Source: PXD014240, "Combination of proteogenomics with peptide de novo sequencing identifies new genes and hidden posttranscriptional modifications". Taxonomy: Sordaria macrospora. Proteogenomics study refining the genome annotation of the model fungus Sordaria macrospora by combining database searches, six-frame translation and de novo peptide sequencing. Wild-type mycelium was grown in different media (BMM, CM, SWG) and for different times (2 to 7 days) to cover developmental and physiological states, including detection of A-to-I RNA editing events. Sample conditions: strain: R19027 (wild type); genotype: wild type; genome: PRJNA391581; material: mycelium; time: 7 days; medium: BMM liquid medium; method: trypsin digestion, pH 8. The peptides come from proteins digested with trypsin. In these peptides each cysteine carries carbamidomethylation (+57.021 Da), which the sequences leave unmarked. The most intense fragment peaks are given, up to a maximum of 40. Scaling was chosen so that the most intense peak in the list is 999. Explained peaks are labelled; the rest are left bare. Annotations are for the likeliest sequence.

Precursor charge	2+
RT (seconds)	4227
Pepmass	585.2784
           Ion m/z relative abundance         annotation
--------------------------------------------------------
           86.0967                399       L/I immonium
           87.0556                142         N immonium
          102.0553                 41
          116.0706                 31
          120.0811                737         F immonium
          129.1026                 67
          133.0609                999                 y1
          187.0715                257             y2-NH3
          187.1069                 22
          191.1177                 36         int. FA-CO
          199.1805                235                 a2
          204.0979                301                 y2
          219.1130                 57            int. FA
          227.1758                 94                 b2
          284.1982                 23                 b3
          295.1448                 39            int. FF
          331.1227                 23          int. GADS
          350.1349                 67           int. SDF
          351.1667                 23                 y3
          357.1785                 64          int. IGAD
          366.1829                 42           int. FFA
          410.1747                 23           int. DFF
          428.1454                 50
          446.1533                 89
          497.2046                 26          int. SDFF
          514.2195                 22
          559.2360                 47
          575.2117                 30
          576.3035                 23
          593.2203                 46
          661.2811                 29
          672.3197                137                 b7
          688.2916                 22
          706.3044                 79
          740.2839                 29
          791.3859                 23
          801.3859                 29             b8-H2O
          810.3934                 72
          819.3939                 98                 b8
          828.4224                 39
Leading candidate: IIGADSDFFAN
Match probability: 99%
Modifications: none | Calculated mass: 1168.5401 Da | Precursor error: +1.9 ppm | Share of listed intensity explained: 84% | Backbone bonds with an ion: 6 of 10 | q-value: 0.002 | Source protein: T-complex protein 1 subunit alpha (SMACR_01159, A0A8S8ZE46) | Position in protein: 160-170 | Protein's organism: Sordaria macrospora | Cleavage: one end was not made by the enzyme | Order not fixed by the main ion series: A4-D7